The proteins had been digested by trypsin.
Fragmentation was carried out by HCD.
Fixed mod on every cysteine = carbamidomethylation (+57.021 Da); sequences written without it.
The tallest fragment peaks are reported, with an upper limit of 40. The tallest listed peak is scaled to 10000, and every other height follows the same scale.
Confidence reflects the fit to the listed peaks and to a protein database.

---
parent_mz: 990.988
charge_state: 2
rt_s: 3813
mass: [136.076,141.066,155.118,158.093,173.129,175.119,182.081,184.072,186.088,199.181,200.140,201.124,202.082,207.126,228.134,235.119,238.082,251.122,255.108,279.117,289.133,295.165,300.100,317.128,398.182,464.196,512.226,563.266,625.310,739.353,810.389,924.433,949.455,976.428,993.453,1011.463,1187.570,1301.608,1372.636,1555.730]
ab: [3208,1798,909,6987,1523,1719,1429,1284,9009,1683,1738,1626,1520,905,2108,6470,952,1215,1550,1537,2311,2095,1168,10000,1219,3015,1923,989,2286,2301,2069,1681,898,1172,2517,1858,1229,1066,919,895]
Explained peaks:
ion	m/z
imm. Y	136.076
a(2)	158.093
int SI-CO	173.129
y(1)	182.081
int NS-H2O	184.072
b(2)	186.088
int NL-CO	200.140
int SI	201.124
int NS	202.082
int PH-CO	207.126
int NL	228.134
int PH	235.119
int MF-CO	251.122
int MF	279.117
a(3)	289.133
y(2)	295.165
b(3)-NH3	300.100
b(3)	317.128
int PHY	398.182
b(4)	464.196
int PHYN	512.226
b(5)	563.266
int PHYNL	625.310
int PHYNLN	739.353
b(10)	1187.570
b(11)	1301.608
b(12)	1372.636
Plausible peptides:
#1 NAMFVPHYNLNANSIIY | possible
#2 NAMFVPHYNLNANSILY | possible
I/L variants: identical fragment masses.
Precursor neutral mass: 1979.961 Da